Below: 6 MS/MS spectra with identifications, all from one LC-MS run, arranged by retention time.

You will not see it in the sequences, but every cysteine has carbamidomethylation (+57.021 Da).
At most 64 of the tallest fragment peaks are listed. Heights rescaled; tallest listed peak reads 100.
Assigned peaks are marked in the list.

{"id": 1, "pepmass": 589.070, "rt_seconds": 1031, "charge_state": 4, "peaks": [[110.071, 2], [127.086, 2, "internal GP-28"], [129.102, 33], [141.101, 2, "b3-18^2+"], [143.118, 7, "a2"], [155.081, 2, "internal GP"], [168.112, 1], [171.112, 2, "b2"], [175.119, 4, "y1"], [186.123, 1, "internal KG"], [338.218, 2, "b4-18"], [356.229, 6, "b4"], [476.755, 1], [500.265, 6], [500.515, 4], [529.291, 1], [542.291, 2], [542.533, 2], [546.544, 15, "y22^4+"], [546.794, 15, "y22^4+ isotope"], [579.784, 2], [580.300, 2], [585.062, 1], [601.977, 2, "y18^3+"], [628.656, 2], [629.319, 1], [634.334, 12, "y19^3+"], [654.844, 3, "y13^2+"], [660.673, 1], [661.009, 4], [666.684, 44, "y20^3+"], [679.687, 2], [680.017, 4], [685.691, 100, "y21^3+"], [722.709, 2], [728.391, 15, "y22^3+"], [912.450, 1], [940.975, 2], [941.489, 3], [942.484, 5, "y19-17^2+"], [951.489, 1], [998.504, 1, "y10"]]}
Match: GLKGPPGPQGRPGRPGQQGVAGER
Chance of being right: 90%
Other possibilities: -
Mods: none | Calculated monoisotopic mass: 2352.2523 Da | Backbone bonds with an ion: 8 of 23 | Measured neutral mass: 2352.251 Da

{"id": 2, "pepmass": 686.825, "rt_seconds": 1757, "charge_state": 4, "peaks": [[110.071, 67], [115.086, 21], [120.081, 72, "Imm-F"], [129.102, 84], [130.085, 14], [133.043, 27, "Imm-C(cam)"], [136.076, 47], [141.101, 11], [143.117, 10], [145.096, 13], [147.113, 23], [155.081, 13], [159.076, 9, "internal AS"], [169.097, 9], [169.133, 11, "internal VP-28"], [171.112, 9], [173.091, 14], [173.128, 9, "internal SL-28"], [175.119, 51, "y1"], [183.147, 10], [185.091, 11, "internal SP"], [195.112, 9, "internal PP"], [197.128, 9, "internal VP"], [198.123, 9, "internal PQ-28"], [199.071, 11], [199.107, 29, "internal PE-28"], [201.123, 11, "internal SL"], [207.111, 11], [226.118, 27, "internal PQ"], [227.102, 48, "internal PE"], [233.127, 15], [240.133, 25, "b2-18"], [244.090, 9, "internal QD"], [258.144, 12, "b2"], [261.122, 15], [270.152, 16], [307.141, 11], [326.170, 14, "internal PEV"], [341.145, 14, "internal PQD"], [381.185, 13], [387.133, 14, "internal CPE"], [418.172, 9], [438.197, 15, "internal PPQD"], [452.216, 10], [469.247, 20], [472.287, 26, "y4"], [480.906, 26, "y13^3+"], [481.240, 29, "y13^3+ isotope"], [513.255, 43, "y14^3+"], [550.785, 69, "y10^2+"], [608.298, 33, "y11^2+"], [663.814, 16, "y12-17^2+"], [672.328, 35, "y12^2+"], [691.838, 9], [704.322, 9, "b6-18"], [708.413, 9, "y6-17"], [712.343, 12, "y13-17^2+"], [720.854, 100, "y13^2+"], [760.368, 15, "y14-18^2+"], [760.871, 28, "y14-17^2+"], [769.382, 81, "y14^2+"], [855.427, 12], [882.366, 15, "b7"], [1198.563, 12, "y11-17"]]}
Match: EKTESFCPEVPPQDCGASPRPSLR
Chance of being right: 90%
Other possibilities: -
Mods: only the fixed ones | Calculated monoisotopic mass: 2743.2694 Da | Backbone bonds with an ion: 9 of 23 | Measured neutral mass: 2743.271 Da

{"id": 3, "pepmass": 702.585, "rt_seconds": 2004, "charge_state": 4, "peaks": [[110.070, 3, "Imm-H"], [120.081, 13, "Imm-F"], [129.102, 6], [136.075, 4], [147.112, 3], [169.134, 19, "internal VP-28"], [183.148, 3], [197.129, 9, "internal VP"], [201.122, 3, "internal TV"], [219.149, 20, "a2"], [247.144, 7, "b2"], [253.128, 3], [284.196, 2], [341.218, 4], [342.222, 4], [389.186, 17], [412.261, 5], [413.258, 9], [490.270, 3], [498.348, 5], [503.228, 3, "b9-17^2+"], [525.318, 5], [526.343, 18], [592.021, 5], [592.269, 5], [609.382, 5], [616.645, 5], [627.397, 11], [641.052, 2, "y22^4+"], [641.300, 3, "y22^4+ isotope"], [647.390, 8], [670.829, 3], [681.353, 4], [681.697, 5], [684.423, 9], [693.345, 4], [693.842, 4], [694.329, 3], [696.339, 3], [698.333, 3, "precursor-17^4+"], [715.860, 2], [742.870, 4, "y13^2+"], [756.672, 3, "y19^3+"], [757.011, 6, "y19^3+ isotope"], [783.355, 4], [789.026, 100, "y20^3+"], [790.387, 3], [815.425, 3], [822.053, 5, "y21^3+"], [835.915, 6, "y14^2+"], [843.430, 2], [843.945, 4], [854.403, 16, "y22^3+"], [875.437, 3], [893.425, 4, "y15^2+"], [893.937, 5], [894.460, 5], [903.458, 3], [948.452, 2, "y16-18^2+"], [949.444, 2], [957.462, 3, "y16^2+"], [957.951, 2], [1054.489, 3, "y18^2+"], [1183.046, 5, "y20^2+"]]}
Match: FVPVPCGHQDWSEEEEGRTVVPPR
Chance of being right: 90%
Other possibilities: -
Mods: only the fixed ones | Calculated monoisotopic mass: 2806.3133 Da | Backbone bonds with an ion: 9 of 23 | Measured neutral mass: 2806.311 Da

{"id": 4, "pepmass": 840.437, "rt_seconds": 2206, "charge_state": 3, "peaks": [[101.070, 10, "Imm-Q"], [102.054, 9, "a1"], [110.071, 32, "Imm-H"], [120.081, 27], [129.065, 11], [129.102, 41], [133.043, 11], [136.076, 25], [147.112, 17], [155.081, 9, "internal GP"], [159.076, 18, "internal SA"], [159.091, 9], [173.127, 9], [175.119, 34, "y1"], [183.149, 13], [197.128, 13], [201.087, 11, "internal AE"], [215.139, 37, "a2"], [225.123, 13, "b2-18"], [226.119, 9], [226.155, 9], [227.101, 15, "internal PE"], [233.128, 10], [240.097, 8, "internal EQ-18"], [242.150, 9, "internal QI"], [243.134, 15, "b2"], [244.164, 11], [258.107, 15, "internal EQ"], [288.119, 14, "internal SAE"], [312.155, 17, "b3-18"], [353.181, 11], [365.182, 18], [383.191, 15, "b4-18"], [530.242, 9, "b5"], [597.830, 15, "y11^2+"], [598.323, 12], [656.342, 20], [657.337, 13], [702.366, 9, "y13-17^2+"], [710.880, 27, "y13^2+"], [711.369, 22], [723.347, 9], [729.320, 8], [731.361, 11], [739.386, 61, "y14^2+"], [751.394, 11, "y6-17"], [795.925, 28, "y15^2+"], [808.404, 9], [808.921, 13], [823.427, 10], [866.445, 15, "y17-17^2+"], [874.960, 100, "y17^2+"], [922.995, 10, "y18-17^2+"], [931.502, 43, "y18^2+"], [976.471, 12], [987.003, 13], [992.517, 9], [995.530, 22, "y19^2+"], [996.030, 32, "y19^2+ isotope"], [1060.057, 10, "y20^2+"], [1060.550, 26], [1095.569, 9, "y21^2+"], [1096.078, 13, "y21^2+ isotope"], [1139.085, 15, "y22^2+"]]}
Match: ELSAEQIASLGPENAAAVTHAQRR
Chance of being right: 90%
Other possibilities: -
Mods: none | Calculated monoisotopic mass: 2518.2888 Da | Backbone bonds with an ion: 11 of 23 | Measured neutral mass: 2518.289 Da

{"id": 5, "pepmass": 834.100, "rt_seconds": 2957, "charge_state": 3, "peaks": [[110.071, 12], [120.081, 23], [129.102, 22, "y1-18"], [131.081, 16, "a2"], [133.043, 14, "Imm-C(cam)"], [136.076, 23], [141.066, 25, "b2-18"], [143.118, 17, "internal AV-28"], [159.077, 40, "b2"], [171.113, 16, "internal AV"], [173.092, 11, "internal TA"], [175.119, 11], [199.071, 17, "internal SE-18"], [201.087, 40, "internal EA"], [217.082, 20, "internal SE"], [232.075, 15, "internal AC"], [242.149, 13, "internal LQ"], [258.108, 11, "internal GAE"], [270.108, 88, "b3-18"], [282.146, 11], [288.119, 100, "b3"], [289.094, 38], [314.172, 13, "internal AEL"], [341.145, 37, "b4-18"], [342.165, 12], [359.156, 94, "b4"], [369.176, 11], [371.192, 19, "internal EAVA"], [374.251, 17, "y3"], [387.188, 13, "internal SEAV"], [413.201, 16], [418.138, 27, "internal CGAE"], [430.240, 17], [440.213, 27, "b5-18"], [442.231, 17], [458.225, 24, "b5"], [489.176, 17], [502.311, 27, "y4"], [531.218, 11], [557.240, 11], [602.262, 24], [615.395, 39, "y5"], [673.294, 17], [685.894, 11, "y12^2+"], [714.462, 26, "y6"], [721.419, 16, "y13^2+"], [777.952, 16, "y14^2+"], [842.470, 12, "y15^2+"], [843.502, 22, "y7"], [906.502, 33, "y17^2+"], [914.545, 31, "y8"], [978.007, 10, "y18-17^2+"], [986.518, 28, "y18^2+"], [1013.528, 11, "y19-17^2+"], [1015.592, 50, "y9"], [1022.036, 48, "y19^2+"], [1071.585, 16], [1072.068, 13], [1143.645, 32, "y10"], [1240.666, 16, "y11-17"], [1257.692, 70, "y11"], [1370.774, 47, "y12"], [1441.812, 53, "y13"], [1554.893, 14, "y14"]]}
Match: ASEAVACGAELALNQTAEVLQRAK
Chance of being right: 99%
Other possibilities: -
Mods: only the fixed ones | Calculated monoisotopic mass: 2499.2751 Da | Backbone bonds with an ion: 19 of 23 | Measured neutral mass: 2499.278 Da

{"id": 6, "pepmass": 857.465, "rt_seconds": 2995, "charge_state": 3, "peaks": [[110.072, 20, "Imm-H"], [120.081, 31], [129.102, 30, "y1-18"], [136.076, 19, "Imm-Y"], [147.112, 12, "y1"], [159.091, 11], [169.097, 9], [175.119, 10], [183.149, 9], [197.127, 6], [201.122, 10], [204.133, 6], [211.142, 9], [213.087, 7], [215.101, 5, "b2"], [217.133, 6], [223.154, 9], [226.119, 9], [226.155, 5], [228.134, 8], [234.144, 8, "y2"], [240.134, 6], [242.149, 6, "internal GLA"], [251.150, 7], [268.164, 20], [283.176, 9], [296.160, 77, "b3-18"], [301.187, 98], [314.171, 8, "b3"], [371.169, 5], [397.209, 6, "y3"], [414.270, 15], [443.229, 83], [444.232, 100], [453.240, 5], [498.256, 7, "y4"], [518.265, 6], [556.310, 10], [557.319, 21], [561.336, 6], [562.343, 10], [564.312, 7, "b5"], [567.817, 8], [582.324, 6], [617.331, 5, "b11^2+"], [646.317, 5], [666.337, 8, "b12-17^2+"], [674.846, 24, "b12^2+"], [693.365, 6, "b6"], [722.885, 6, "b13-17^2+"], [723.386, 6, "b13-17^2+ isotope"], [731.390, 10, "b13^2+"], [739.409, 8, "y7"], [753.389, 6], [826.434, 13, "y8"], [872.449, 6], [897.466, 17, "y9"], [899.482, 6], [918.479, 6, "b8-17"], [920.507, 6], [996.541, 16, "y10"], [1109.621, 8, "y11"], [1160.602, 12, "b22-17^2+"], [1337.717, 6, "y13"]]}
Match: VDVIHEKNNLADILVASGLATYSK
Chance of being right: 99%
Other possibilities: -
Mods: none | Calculated monoisotopic mass: 2569.3752 Da | Backbone bonds with an ion: 15 of 23 | Measured neutral mass: 2569.373 Da

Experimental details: Ion dissociation was performed by HCD. The sample consists of synthetic peptides.